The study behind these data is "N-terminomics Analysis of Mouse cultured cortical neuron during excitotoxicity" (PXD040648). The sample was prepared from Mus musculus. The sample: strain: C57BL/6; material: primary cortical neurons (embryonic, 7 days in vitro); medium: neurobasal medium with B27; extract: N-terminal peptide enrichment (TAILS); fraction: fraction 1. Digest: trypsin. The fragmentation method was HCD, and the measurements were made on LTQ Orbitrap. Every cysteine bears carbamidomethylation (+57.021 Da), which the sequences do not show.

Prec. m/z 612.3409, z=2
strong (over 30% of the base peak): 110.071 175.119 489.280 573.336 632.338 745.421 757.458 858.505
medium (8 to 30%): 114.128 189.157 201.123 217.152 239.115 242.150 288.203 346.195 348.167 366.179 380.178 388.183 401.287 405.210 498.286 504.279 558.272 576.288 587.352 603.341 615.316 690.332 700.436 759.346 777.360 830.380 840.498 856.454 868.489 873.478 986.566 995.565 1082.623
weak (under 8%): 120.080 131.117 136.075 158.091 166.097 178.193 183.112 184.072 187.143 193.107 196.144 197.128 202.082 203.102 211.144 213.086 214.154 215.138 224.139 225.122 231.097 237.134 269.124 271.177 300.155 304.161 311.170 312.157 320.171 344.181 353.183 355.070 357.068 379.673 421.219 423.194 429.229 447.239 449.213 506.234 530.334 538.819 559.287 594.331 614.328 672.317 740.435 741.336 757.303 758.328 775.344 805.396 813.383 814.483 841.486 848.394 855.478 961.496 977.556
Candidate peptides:
1) EVHTGLGELLR, probability 99%
Elemental formula: C53H90N16O17
Bond coverage: 9 of 10
Protein's organism: Mus musculus
Stretches of unproven order: E1-V2
What each peak is:
| m/z | ion |
|---|---|
| 858.51 | y(8) |
| 757.46 | y(7) |
| 489.28 | y(9)-H2O++ |
| 175.12 | y(1) |
| 110.07 | immonium H |
| 366.18 | b(3) |
| 348.17 | b(3)-H2O |
| 587.35 | y(5) |
| 498.29 | y(9)++ |
| 995.57 | y(9) |
| 201.12 | a(2) |
| 239.12 | internal HT |
| 700.44 | y(6) |
| 603.34 | p-H2O++ |
| 840.50 | y(8)-H2O |
| 401.29 | y(3) |
| 288.20 | y(2) |
| 237.13 | internal VH |
| 449.21 | b(4)-H2O |
| 300.16 | internal LGE |
| 158.09 | y(1)-NH3 |
| 841.49 | y(8)-NH3 |
| 271.18 | y(2)-NH3 |
| 538.82 | y(10)-H2O++ |
| 740.44 | y(7)-NH3 |
| 506.23 | b(5)-H2O |
| 530.33 | y(4) |
| 977.56 | y(9)-H2O |